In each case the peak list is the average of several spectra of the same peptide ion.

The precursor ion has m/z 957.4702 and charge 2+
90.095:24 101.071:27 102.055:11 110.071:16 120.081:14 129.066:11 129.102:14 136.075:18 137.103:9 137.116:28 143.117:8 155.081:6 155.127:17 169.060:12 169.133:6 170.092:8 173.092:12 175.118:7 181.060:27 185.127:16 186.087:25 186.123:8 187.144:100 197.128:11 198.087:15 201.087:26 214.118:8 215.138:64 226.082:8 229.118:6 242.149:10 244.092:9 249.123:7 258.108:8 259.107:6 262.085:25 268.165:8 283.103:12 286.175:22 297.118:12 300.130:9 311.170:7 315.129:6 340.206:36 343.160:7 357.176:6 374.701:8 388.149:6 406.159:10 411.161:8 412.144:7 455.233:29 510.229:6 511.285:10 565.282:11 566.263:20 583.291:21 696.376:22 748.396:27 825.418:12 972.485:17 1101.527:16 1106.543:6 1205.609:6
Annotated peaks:
  155.127 y1 +K[Label:13C(6)15N(2)]
  340.206 y3 +GQ
  455.233 y4 +D
  583.291 y5 +Q
  696.376 y6 +I
  825.418 y7 +E
  972.485 y8 +F
  1101.527 y9 +E
  215.138 b2 +TL
  286.175 b3 +A
  137.116 y1-H2O
  565.282 y5-H2O
  566.263 y5-NH3
  197.128 b2-H2O
  268.165 b3-H2O
  187.144 a2
  173.092 internal AE-CO
  185.127 internal LA
  186.087 internal GQ
  186.123 internal NV-CO
  201.087 internal AE
  214.118 internal NV
  229.118 internal VE
  242.149 internal IQ
  244.092 internal QD
  258.108 internal AEG
  297.118 internal EGQ-H2O
  300.130 internal GQN
  315.129 internal EGQ
  343.160 internal NVE
  357.176 internal IQD
  388.149 internal EFE-H2O
  406.159 internal EFE
  101.071 immonium Q
  102.055 immonium E
  120.081 immonium F
Candidates, best first: {"TLAEGQNVEFEIQDGQK[Label:13C(6)15N(2)]": 0.99}
Elemental formula: C75[13C]6H128N20[15N]2O31
Explained intensity: 67%
Backbone bonds with an ion: 10 of 16
From protein: Cold shock-like protein CspC (cspC, P0A9Y6)
Protein positions: 43-59
Species: Escherichia coli

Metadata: Sample: Escherichia coli. Ion dissociation was performed by HCD.